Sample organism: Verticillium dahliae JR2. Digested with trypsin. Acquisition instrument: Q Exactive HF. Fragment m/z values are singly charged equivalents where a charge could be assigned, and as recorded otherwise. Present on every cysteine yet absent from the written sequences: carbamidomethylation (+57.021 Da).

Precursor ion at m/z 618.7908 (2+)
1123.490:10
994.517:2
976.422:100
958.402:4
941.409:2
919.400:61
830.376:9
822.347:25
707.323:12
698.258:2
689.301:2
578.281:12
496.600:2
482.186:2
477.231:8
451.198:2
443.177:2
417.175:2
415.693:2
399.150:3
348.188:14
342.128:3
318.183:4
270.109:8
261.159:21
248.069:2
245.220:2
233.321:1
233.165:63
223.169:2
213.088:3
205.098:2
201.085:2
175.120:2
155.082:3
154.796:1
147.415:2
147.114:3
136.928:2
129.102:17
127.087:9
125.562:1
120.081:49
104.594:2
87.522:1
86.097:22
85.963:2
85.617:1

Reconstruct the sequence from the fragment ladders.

The precursor ion (m/z 618.7908, charge 2+) has a neutral mass of 1235.567 Da.

y series, read from the C-terminus, beginning at water plus a proton (19.018):
y1 147.114: +128.096 = K
y3 348.188: +201.074 = a gap, perhaps N + S
y4 477.231: +129.043 = E
y5 578.281: +101.050 = T
y6 707.323: +129.042 = E
y7 822.347: +115.024 = D
y8 919.400: +97.053 = P
y10 1123.490: +204.090 = a gap, perhaps F + G
Remainder from the last y ion to MH+: 113.08 = L/I

b ladder, starting at 1.007 for a proton, read from the N-terminus:
b2 261.159: +260.152 = a gap, perhaps F + L/I
b3 318.183: +57.024 = G
b? 976.422: +658.239 = a stretch that the mass alone does not identify
From the last b ion to the whole peptide (MH+, less water): 242.14 = a gap, perhaps E + L/I, or K + N

Between the cleavages of b 261.159 and y 1123.490, by the precursor mass: 147.07 = F
Between the cleavages of b 976.422 and y 348.188, by the precursor mass: 87.03 = S
Between the cleavages of b 976.422 and y 147.114, by the precursor mass: 114.05 = N

Match = LFGPDETESNK, mass (calc.) = 1235.567 Da. The ladders do not distinguish L from I.

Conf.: 99%
What each peak is: immonium L/I 86.097 | immonium F 120.081 | internal GP-CO 127.087 | y1-H2O 129.102 | y1 147.114 | internal GP 155.082 | internal FG 205.098 | internal PD 213.088 | a2 233.165 | b2 261.159 | internal GPD 270.109 | b3 318.183 | internal PDE 342.128 | y3 348.188 | internal GPDE 399.150 | internal FGPD 417.175 | internal PDET 443.177 | y8-H2O 2+ 451.198 | y4 477.231 | y5 578.281 | y6-H2O 689.301 | y6 707.323 | y7 822.347 | y8 919.400 | b9-H2O 958.402 | b9 976.422 | y10 1123.490